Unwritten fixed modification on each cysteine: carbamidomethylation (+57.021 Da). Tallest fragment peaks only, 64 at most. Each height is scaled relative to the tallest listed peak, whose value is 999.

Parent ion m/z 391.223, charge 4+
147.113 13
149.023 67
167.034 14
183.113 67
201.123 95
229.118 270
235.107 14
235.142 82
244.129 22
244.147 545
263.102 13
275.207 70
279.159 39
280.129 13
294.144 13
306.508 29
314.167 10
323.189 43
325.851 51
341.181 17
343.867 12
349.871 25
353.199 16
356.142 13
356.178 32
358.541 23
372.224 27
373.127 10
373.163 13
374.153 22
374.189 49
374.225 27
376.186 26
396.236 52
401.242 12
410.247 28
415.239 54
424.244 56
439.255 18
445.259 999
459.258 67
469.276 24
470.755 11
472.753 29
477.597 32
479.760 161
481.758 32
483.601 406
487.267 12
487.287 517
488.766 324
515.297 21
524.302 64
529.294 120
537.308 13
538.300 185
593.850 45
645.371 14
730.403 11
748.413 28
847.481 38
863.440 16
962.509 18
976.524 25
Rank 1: LDFLRPFSVPN[Deamidated]KK (confidence 0.95)
Formula: C74H116N18O19
Share of listed intensity explained: 61%
Bonds covered: 9 of 12
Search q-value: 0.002
Organism: Mus musculus
Observed mass: 1560.863 Da
Interpreted peaks:
147.113 13 y1
149.023 67 ?
167.034 14 ?
183.113 67 ?
201.123 95 a2
229.118 270 b2
235.107 14 int. FS
235.142 82 ?
244.129 22 int. N[Deamidated]K
244.147 545 y4++
263.102 13 int. DF
275.207 70 y2
279.159 39 ?
280.129 13 ?
294.144 13 ?
306.508 29 y8+++
314.167 10 ?
323.189 43 b5++
325.851 51 ?
341.181 17 int. PN[Deamidated]K
343.867 12 ?
349.871 25 ?
353.199 16 ?
356.142 13 ?
356.178 32 ?
358.541 23 y9+++
372.224 27 y3-H2O
373.127 10 ?
373.163 13 ?
374.153 22 ?
374.189 49 ?
374.225 27 ?
376.186 26 b3
396.236 52 y10+++
401.242 12 ?
410.247 28 ?
415.239 54 ?
424.244 56 ?
439.255 18 ?
445.259 999 ?
459.258 67 y8++
469.276 24 y4-H2O
470.755 11 ?
472.753 29 ?
477.597 32 ?
479.760 161 b8-H2O++
481.758 32 ?
483.601 406 y12+++
487.267 12 ?
487.287 517 y4
488.766 324 b8++
515.297 21 ?
524.302 64 ?
529.294 120 b9-H2O++
537.308 13 y9++
538.300 185 b9++
593.850 45 y10++
645.371 14 b5
730.403 11 ?
748.413 28 ?
847.481 38 ?
863.440 16 ?
962.509 18 ?
976.524 25 b8

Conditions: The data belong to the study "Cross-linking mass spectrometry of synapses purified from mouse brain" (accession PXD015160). Sample source (organism): Mus musculus. Synaptosomes cross-linked with 1 mM DSSO, urea denaturation, DTT/iodoacetamide, Lys-C and trypsin digestion, C18 desalting, SCX fractionation; C18 reversed-phase LC, Orbitrap Fusion CID-MS2-MS3-ETD-MS2. Sample conditions: material: hippocampal synaptosomes; treatment: DSSO cross-linking. enzyme=trypsin. Instrument: LTQ Orbitrap, CID.